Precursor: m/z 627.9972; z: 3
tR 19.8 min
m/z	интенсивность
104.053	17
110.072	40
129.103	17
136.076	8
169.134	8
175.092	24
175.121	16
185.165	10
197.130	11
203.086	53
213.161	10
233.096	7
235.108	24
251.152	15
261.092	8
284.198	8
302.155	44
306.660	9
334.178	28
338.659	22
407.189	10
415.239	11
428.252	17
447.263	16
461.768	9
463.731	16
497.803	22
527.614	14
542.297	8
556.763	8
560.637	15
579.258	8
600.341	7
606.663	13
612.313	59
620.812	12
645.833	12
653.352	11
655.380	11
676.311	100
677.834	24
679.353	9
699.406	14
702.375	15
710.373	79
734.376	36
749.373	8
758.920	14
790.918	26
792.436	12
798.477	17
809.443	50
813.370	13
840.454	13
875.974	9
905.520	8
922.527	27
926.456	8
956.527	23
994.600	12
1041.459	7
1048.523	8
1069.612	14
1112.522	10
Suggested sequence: MAVLLNKADIHPGM(ox)AER
How sure: 0.99
Modifications: oxidation on M14
Molecular formula: C80H136N24O24S2
Mass error: +5.1 ppm
Share of listed intensity explained: 63%
Bond coverage: 12 of 16
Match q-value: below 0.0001
Protein: Iron-sulfur cluster-binding/ATPase domain protein (DVU_2103, Q72A94)
Position in protein: 216-232
Species: Nitratidesulfovibrio vulgaris
Observed mass: 1880.970 Da
Stretches of unproven order: A8-D9, G13-E16
Matched peaks: 104.05 immonium M, 110.07 immonium H, 175.09 a2, 175.12 y1, 185.17 internal VL-CO, 203.09 b2, 213.16 internal VL, 251.15 internal IH, 284.20 internal AVL, 302.16 b3, 306.66 y6-CH4SO++, 338.66 y6++, 407.19 y7++, 415.24 b4, 463.73 y8++, 527.61 y14+++, 556.76 y10++, 560.64 y15+++, 579.26 y5, 606.66 precursor-CH4SO+++, 612.31 y6-CH4SO, 620.81 y11++, 645.83 y12-CH4SO++, 676.31 y6, 677.83 y12++, 702.38 y13-CH4SO++, 734.38 y13++, 749.37 y7-CH4SO, 758.92 y14-CH4SO++, 790.92 y14++, 813.37 y7, 840.45 y15++, 875.97 y16++, 926.46 y8, 956.53 b9, 1048.52 y10-CH4SO, 1069.61 b10, 1112.52 y10
Probably mixed in: MEPVVVTAPPSK, 2+, precursor 627.85. Ions: 261.09 b2, 428.25 y4, 600.34 y6, 699.41 y7, 798.48 y8, 994.60 y10

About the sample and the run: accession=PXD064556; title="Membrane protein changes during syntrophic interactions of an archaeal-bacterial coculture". Species listed for the study: Nitratidesulfovibrio vulgaris str. Hildenborough and Methanococcus maripaludis S2. Experimental condition: material: whole cells; medium: CCMA medium, anaerobic, 37 °C; time: stationary phase. Digest: trypsin. Spectra from Orbitrap Exploris 480, fragmentation method HCD.